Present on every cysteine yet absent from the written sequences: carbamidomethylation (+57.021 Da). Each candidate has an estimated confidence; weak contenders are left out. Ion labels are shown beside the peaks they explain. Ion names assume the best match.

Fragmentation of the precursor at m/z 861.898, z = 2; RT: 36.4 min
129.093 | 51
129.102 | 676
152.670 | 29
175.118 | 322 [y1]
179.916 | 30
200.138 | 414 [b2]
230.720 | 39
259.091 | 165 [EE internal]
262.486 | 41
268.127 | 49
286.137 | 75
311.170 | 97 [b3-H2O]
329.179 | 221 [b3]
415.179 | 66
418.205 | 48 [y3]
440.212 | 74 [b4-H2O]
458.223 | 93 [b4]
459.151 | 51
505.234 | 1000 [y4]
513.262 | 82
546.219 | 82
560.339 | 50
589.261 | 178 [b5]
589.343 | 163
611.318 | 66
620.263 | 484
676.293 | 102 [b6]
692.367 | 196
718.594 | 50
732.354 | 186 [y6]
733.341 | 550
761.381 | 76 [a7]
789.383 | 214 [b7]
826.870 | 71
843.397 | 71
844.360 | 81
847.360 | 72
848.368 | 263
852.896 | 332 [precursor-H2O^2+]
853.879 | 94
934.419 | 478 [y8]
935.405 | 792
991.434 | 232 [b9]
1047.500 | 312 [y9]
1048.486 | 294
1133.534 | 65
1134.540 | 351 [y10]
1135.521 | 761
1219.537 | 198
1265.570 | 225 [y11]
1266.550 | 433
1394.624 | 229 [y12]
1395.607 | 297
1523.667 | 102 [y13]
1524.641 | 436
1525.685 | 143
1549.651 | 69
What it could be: {"AKEEMSLSDLNSQDR": 0.99}
Mods: none
Calculated mass: 1721.7890 Da
Share of listed intensity explained: 44%
Cleavages seen: 10 of 14
From protein: Starch-binding domain-containing protein 1 (STBD1, O95210)
Residues: 183-197
Species: Homo sapiens
Order taken from the database: A1-K2, S8-D9, L10-N11, Q13-D14

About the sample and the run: Sample origin: Homo sapiens. Digest: trypsin. Fragmentation mode: HCD.